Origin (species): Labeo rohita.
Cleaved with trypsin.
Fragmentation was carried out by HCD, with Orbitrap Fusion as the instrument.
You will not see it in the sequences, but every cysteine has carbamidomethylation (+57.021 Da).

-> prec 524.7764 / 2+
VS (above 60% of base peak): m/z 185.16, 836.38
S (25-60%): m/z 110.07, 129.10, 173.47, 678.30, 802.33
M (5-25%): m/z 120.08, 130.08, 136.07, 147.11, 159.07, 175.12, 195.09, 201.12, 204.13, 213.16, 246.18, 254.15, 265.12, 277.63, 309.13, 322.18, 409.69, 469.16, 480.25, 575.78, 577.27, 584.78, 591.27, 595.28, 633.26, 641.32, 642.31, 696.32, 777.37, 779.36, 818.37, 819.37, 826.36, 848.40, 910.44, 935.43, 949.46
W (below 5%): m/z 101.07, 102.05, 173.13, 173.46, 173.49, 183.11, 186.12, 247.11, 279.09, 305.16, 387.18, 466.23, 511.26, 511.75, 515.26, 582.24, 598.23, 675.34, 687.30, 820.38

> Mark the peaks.
147.11 = y1, 204.13 = y2, 577.27 = y5, 836.38 = y8, 949.46 = y9, 213.16 = b2, 129.10 = y1-18, 130.08 = y1-17, 186.12 = y2-18, 818.37 = y8-18, 409.69 = y8-18^2, 185.16 = a2, 819.37 = y8-18 M+1

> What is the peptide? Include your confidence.
- VIGTTCNVGK (0.99)

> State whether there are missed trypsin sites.
None present.